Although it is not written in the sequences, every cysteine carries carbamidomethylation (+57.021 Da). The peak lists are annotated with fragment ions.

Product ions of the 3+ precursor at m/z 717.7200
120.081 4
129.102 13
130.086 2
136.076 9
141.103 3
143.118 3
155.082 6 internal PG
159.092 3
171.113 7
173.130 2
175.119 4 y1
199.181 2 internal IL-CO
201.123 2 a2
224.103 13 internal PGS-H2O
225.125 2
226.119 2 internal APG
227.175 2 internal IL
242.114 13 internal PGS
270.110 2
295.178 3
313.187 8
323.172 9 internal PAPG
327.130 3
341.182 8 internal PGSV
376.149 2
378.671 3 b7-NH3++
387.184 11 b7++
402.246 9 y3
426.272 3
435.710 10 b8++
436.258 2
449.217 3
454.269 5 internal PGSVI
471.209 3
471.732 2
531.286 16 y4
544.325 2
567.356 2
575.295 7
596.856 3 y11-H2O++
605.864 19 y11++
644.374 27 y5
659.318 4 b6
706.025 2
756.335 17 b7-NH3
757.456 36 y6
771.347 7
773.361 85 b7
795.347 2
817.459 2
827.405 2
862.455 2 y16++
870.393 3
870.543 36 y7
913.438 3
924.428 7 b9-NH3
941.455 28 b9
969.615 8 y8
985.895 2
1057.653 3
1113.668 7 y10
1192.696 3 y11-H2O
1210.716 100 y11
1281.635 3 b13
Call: VEKACANPAPGSVILLENLR
Estimated probability: 0.90
Modifications: only the fixed ones; Matched intensity: 81%; Protein: Phosphoglycerate kinase 2 (PGK2, P07205); Species: Homo sapiens

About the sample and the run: The analysed material came from Homo sapiens. Ion dissociation was performed by HCD.